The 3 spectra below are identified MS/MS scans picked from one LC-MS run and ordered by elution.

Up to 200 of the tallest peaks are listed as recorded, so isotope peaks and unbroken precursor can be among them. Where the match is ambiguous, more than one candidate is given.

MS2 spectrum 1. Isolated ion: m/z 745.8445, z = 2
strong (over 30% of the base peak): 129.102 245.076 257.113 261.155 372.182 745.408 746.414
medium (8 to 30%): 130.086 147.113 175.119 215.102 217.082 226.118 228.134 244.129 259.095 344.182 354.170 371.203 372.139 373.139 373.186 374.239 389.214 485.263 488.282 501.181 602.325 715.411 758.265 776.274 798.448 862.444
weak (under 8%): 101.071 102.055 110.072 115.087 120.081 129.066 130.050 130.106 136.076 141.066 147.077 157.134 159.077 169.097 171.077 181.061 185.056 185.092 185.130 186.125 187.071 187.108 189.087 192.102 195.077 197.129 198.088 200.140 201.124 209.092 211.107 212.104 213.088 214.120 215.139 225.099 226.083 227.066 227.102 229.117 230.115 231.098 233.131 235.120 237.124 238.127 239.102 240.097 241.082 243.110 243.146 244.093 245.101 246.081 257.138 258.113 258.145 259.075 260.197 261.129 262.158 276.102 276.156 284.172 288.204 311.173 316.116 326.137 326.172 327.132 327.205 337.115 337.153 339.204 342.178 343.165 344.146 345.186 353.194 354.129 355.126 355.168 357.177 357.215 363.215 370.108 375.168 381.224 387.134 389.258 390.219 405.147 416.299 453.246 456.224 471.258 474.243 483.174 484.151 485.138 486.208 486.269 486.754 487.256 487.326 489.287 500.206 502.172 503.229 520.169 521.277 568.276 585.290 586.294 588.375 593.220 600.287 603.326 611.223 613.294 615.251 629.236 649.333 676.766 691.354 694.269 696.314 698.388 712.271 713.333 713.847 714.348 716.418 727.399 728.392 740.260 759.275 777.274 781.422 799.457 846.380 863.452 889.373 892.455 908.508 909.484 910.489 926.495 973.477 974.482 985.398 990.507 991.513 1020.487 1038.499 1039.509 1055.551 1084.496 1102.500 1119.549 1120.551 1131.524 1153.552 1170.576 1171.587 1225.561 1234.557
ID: [+27.9949]-EVDEQM[+15.9949]LNVQNK
Match confidence: 0.85
Not ruled out: another sequence or form 0.15
Chemical formula: C60H99N17O25S | Calculated mass: 1489.6719 Da | Precursor mass error: +1.7 ppm
Ions assigned: 147.113: y1; 261.155: y2; 389.214: y3; 488.282: y4; 602.325: y5; 715.411: y6; 862.444: y7; 990.507: y8; 1119.549: y9; 257.113: b2; 372.139: b3; 501.181: b4; 629.236: b5; 776.274: b6; 129.102: y1-18; 130.086: y1-17; 243.146: y2-18; 244.129: y2-17; 371.203: y3-18; 471.258: y4-17; 698.388: y6-17; 798.448: y7-64; 973.477: y8-17; 1055.551: y9-64; 1170.576: y10-64; 239.102: b2-18; 354.129: b3-18; 483.174: b4-18; 758.265: b6-18; 985.398: b8-18; 130.050: a1; 229.117: a2; 344.146: a3; 713.847: parent-64(2+); 186.125: internal NV-28; 187.108: internal VD-28; 200.140: internal LN-28; 214.120: internal NV; 215.102: internal VD; 217.082: internal DE-28; 227.066: internal DE-18; 228.134: internal LN; 233.131: internal M[+15.9949]L-28; 243.110: internal QN; 245.076: internal DE; 261.129: internal M[+15.9949]L; 276.102: internal QM[+15.9949]; 327.205: internal LNV; 342.178: internal NVQ; 375.168: internal M[+15.9949]LN; 503.229: internal QM[+15.9949]LN; 520.169: internal DEQM[+15.9949]; 101.071: imm Q; 102.055: imm E; 130.106: y1-18 M+1; 246.081: internal DE M+1; 262.158: y2 M+1; 390.219: y3 M+1; 489.287: y4 M+1; 603.326: y5 M+1; 714.348: parent-64(2+) M+1; 716.418: y6 M+1; 759.275: b6-18 M+1; 777.274: b6 M+1; 799.457: y7-64 M+1; 863.452: y7 M+1; 974.482: y8-17 M+1; 991.513: y8 M+1; 1120.551: y9 M+1; 1171.587: y10-64 M+1

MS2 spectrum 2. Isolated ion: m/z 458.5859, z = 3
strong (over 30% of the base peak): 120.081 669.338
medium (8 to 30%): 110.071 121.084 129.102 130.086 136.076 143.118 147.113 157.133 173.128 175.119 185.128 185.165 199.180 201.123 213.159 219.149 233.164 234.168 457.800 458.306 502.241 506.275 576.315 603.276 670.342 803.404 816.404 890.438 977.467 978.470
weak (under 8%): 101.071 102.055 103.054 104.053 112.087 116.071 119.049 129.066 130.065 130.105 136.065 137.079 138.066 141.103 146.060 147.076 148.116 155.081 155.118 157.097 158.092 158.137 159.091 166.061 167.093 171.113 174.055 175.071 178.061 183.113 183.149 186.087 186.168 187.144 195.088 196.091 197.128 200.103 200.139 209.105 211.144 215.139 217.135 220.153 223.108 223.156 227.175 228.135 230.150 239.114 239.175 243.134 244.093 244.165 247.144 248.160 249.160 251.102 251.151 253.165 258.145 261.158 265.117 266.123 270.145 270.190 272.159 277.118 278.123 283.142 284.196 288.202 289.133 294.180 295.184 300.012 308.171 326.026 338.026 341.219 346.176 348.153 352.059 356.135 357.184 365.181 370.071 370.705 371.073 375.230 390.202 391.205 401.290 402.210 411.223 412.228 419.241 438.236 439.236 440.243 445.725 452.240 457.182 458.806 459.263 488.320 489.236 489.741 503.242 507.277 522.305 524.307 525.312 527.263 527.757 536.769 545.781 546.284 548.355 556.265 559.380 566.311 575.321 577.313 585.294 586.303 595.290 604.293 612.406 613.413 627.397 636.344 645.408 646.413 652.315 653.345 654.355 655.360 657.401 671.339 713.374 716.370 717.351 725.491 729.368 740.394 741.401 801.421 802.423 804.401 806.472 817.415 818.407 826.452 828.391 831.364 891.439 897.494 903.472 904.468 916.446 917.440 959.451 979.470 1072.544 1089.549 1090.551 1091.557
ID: LAVLSSSLTHW[+31.9898]K
Match confidence: 0.90
Not ruled out: none
Chemical formula: C62H100N16O19 | Calculated mass: 1372.7351 Da | Precursor mass error: +0.6 ppm | From protein: Ragulator complex protein LAMTOR1 (LAMTOR1, Q6IAA8) | Organism: Homo sapiens
Ions assigned: 147.113: y1; 365.181: y2; 502.241: y3; 716.370: y5; 803.404: y6; 402.210: y6(2+); 890.438: y7; 445.725: y7(2+); 977.467: y8; 489.236: y8(2+); 1090.551: y9; 545.781: y9(2+); 185.128: b2; 284.196: b3; 129.102: y1-18; 130.086: y1-17; 348.153: y2-17; 959.451: y8-18; 1072.544: y9-18; 536.769: y9-18(2+); 157.133: a2; 457.182: internal THW[+31.9898]; 110.071: imm H; 159.091: imm W; 130.105: y1-18 M+1; 148.116: y1 M+1; 158.137: a2 M+1; 489.741: y8(2+) M+1; 503.242: y3 M+1; 546.284: y9(2+) M+1; 804.401: y6 M+1; 891.439: y7 M+1; 978.470: y8 M+1; 979.470: y8 M+2; 1091.557: y9 M+1

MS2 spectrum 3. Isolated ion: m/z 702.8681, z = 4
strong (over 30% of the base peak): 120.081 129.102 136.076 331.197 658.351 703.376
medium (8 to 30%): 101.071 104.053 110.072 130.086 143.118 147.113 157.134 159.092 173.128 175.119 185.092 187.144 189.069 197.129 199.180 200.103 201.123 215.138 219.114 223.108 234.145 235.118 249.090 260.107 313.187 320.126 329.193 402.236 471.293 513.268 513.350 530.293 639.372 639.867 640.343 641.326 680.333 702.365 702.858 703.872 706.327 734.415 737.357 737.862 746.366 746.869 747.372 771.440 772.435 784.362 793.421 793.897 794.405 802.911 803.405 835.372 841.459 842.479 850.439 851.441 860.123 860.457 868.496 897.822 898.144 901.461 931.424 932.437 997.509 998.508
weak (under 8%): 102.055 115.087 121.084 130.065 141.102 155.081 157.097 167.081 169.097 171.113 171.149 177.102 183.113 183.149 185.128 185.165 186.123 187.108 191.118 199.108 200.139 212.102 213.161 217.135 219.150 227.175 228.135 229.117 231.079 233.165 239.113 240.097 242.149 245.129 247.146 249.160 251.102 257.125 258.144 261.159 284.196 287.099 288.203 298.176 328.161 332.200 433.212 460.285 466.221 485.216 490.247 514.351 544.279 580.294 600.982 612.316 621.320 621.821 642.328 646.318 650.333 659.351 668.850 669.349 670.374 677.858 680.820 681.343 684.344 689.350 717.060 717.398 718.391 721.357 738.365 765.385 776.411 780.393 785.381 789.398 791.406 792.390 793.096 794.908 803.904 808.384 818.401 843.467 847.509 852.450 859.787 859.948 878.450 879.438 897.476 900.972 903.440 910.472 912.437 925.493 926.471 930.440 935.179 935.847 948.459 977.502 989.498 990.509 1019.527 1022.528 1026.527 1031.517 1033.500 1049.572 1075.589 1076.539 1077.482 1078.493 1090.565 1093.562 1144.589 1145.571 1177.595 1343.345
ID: SYPHAKPPYSYISLITM[+15.9949]AIQQAPSK at M+1
Match confidence: 0.99
Not ruled out: none
Chemical formula: C129H199N31O37S | Calculated mass: 2806.4364 Da | From protein: Hepatocyte nuclear factor 3-alpha (FOXA1, P55317) | Organism: Homo sapiens
Ions assigned: 147.113: y1; 234.145: y2; 331.197: y3; 402.236: y4; 530.293: y5; 658.351: y6; 771.440: y7; 842.479: y8; 989.498: y9; 1090.565: y10; 251.102: b2; 485.216: b4; 684.344: b6; 878.450: b8; 646.318: b11(2+); 746.366: b13(2+); 802.911: b14(2+); 129.102: y1-18; 130.086: y1-17; 313.187: y3-18; 157.097: y3-18(2+); 513.268: y5-17; 640.343: y6-18; 641.326: y6-17; 737.357: b13-18(2+); 793.897: b14-18(2+); 850.439: b15-18(2+); 900.972: b16-18(2+); 901.461: b16-17(2+); 223.108: a2; 320.126: internal TM[+15.9949]A; 328.161: internal QQA; 433.212: internal ITM[+15.9949]A; 721.357: internal PPYSYI; 101.071: imm Q; 104.053: imm M; 110.072: imm H; 136.076: imm Y; 332.200: y3 M+1; 642.328: y6-17 M+1; 659.351: y6 M+1; 737.862: b13-18(2+) M+1; 738.365: b13-18(2+) M+2; 746.869: b13(2+) M+1; 747.372: b13(2+) M+2; 794.405: b14-18(2+) M+1; 794.908: b14-18(2+) M+2; 803.405: b14(2+) M+1; 803.904: b14(2+) M+2; 990.509: y9 M+1

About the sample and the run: The sample was taken from Homo sapiens. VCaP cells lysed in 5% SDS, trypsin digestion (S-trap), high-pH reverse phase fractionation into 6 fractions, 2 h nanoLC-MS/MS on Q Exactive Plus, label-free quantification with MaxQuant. Experimental condition: strain: VCaP; material: prostate cancer cell line. The peptides come from proteins digested with trypsin. Data were collected with HCD fragmentation on Q Exactive Plus.